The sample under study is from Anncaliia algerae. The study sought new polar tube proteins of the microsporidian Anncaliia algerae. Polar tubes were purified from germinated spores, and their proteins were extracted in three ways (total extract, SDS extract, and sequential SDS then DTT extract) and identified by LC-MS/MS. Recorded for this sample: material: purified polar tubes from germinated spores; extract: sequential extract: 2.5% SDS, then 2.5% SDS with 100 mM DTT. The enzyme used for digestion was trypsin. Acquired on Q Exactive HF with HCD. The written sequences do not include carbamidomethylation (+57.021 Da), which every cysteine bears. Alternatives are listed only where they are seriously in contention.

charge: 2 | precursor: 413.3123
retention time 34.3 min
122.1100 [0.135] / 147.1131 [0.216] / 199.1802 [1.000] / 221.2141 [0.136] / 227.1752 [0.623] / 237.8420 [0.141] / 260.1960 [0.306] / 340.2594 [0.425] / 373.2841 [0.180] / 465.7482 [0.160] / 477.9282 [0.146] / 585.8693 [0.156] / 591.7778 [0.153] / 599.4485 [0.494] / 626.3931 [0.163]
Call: LILLILK (40%) or IILLLLK (40%) or LLILIIK (10%)
Leucine and isoleucine cannot be told apart here.
Observed mass: 824.610 Da
Marked peaks under the best match: y1+ (147.1131), a2+ (199.1802), b2+ (227.1752), y2+ (260.1960), b3+ (340.2594), y3+ (373.2841), y5+ (599.4485)